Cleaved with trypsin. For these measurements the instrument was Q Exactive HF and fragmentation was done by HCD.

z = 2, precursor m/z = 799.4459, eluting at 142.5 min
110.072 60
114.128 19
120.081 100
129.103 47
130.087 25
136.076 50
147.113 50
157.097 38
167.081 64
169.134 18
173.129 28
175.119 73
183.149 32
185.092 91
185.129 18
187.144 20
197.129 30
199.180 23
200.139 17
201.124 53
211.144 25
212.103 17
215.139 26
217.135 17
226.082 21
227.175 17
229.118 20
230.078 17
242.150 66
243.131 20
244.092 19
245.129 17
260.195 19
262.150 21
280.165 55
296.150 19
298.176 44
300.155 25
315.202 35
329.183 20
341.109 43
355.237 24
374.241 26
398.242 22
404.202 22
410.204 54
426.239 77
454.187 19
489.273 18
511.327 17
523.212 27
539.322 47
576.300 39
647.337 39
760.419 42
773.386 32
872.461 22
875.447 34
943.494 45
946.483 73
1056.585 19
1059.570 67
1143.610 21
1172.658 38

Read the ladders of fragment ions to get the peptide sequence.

The precursor's neutral mass is 1596.877 Da, given m/z 799.4459 and charge 2+.

The y series goes from the C-terminus, and its starting value is water plus a proton (19.018):
y1 147.113: +128.095 = K
y2 260.195: +113.082 = L/I
y3 374.241: +114.046 = N
y4 489.273: +115.032 = D
y5 576.300: +87.027 = S
y6 647.337: +71.037 = A
y7 760.419: +113.082 = L/I
y8 875.447: +115.028 = D
y9 946.483: +71.036 = A
y10 1059.570: +113.087 = L/I
y11 1172.658: +113.088 = L/I
Last y ion to MH+: 425.23 = a stretch that the mass alone does not identify

The b ions, taken from the N-terminus, build up from a proton (1.007):
b2 185.092: +184.085 = possibly P + S (order not shown)
b3 298.176: +113.084 = L/I
b4 426.239: +128.063 = Q
b5 539.322: +113.083 = L/I

These steps get as far as (184.085 Da)LQLLADLASDNLK, leaving the gaps open. L = Leu or Ile.

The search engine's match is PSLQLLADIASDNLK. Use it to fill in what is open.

184.085: PS, 184.085 by calculation
The peptide's calculated mass is 1596.872 Da.

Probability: 0.99
Interpreted peaks: b2 at 185.092; b4 at 426.239; y9 at 946.483; y10 at 1059.570; b2-H2O at 167.081; b3-H2O at 280.165; y1 at 147.113; b5 at 539.322; y1-H2O at 129.103; b3 at 298.176; y7 at 760.419; y6 at 647.337; y5 at 576.300; a2 at 157.097; y11 at 1172.658; y8 at 875.447; y3 at 374.241; internal LAD at 300.155; y1-NH3 at 130.087; internal LQL at 355.237; a4 at 398.242; internal SLQ at 329.183; y2 at 260.195; y4 at 489.273; a5 at 511.327